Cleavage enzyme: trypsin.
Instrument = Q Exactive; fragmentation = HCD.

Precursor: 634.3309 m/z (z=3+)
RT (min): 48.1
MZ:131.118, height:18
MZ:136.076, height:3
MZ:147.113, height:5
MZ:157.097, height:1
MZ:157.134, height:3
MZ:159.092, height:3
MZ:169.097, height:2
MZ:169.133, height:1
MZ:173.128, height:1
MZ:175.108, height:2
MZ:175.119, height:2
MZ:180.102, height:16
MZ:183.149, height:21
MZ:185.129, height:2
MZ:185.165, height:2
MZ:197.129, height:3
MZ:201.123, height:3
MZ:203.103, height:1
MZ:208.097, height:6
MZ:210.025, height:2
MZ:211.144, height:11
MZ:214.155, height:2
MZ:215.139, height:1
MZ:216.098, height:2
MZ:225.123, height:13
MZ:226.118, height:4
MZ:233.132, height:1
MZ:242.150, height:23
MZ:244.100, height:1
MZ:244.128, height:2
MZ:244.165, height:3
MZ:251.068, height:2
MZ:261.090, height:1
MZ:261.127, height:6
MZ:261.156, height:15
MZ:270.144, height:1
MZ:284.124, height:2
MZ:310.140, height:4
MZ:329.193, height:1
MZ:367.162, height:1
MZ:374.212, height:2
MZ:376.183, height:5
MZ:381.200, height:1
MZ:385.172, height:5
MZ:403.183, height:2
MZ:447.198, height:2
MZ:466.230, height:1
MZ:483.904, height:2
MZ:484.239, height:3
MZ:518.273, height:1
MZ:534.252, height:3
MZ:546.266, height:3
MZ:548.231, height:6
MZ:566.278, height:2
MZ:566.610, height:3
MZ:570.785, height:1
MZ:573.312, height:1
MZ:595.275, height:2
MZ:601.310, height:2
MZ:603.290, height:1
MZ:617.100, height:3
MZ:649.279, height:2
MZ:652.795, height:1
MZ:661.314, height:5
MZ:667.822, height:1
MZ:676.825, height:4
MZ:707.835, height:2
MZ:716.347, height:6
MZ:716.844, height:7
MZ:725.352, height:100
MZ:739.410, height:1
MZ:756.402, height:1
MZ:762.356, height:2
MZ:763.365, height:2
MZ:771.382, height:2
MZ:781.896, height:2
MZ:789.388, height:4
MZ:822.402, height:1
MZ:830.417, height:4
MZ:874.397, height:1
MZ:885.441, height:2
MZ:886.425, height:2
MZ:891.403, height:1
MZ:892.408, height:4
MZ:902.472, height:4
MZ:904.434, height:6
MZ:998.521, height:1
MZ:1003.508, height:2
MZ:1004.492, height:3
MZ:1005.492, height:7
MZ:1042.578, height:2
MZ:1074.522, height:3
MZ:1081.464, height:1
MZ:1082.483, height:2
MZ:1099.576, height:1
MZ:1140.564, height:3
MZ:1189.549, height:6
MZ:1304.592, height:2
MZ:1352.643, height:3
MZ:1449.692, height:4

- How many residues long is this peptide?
  Peptide length = 18 residues.

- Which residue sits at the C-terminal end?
  K (lysine).

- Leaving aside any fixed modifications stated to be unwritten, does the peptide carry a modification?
  No, there is none to report.

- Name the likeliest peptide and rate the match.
  LQPIPPDHVGSVIGDDNK
ID confidence: high

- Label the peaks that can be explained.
  y1 at 147.113 | int VG at 157.097 | int PI-CO at 183.149 | int PI at 211.144 | a2 at 214.155 | b2-NH3 at 225.123 | int QP at 226.118 | b2 at 242.150 | y2-NH3 at 244.128 | y2 at 261.156 | int PPD at 310.140 | y3 at 376.183 | int PPDH at 447.198 | int PPDHV at 546.266 | y5 at 548.231 | y11++ at 570.785 | int PPDHVG at 603.290 | y6 at 661.314 | y13-H2O++ at 667.822 | y13++ at 676.825 | y14-H2O++ at 716.347 | y14-NH3++ at 716.844 | y14++ at 725.352 | y15++ at 781.896 | y16++ at 830.417 | y17-H2O++ at 885.441 | y9-H2O at 886.425 | y9 at 904.434 | y10 at 1003.508 | y11 at 1140.564 | y13 at 1352.643 | y14 at 1449.692

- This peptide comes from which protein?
  UDP-N-acetylglucosamine diphosphorylase (PLOB_00012769, A0ABN8R438), residues 68 to 85.